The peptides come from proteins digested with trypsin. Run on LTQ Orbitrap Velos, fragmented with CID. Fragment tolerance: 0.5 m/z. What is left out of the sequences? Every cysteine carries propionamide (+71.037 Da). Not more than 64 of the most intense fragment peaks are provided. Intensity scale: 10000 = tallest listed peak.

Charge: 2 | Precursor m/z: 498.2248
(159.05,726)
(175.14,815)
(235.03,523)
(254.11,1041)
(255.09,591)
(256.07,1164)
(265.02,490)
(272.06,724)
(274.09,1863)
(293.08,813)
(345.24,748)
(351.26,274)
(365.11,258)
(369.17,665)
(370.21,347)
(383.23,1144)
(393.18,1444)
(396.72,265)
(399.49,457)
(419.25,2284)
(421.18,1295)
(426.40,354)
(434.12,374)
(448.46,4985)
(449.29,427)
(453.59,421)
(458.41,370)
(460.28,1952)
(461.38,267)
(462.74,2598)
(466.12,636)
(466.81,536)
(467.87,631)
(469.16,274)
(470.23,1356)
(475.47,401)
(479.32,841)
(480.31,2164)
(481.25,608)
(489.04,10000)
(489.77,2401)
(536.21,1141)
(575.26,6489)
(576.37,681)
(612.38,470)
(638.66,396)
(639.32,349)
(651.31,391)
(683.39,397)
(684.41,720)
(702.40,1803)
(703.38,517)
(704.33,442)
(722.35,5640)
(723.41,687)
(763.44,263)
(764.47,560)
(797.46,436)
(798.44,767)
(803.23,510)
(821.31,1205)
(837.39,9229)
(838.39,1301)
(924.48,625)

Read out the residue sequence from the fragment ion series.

Precursor m/z 498.2248, charge 2+, neutral mass 994.435 Da.

Here is the y series, read from the C-terminus and starting from water plus a proton (19.018):
y1 175.14: +156.12 = R
y3 345.24: +170.10 = a gap that could be A + V, or G + L/I
y4 460.28: +115.04 = D
y5 575.26: +114.98 = D
y6 722.35: +147.09 = F
y7 837.39: +115.04 = D
y8 924.48: +87.09 = S
From the end of the y ladder to the whole peptide (MH+): 70.96 = A

In the b series, reading runs from the N-terminus and begins at a proton (1.007):
b2 159.05: +158.04 = a gap that could be A + S, or G + T
b3 274.09: +115.04 = D
b4 421.18: +147.09 = F
b5 536.21: +115.03 = D
b6 651.31: +115.10 = D
b8 821.31: +170.00 = a gap that could be A + V, or G + L/I
Step from the last b ion to MH+ less water: 156.12 = R

Together the steps give ASDFDD(170.00 Da)R, with each open stretch written as its mass.

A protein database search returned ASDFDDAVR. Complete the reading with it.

AV weighs 170.106, for the gap of 170.00.
Whole peptide: calculated 994.436 Da, measured 994.435.

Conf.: confident
Matched peaks: 159.05 -> b2 | 175.14 -> y1 | 256.07 -> b3-H2O | 274.09 -> b3 | 345.24 -> y3 | 393.18 -> a4 | 419.25 -> y7^2+ | 421.18 -> b4 | 460.28 -> y4 | 461.38 -> y4 M+1 | 462.74 -> y8^2+ | 489.04 -> prec-H2O^2+ | 536.21 -> b5 | 575.26 -> y5 | 576.37 -> y5 M+1 | 651.31 -> b6 | 722.35 -> y6 | 723.41 -> y6 M+1 | 803.23 -> b8-H2O | 821.31 -> b8 | 837.39 -> y7 | 838.39 -> y7 M+1 | 924.48 -> y8